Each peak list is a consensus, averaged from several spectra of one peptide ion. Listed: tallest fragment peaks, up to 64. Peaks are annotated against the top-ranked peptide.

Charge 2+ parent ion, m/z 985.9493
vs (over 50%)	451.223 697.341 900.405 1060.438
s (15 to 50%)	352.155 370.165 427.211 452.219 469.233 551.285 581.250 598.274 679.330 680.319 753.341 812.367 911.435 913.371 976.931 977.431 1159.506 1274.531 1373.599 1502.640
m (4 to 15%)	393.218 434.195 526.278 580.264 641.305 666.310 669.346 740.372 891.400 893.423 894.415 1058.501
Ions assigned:
352.155,b4-H2O
370.165,b4
393.218,y3
427.211,int PTVE
451.223,b5-H2O
452.219,b5-H2O isotope
469.233,b5
526.278,int PTVEV
551.285,y5
581.250,b6-NH3
598.274,b6
641.305,int PTVEVD
666.310,y6
669.346,a7
679.330,b7-H2O
680.319,b7-NH3
697.341,b7
753.341,y7
812.367,b8
891.400,y16-H2O++
893.423,b9-H2O
894.415,b9-NH3
900.405,y16++
911.435,b9
913.371,y8
976.931,precursor-H2O++
977.431,precursor-NH3++
1058.501,b10
1060.438,y9
1159.506,y10
1274.531,y11
1373.599,y12
1502.640,y13
Proposed peptide: GNPTVEVDVFC[Carbamidomethyl]SDGTFAR
ID confidence: confident
Modified residues: carbamidomethylation on C11 | Matched intensity: 97% | Backbone bonds with an ion: 12 of 17 | Taxon: Zea mays | Residues the ladder does not order: G1-N2, P3-T4, G14-T15, F16-R18

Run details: In terms of species, the sample is from Zea mays. Which fragmentation method? CID.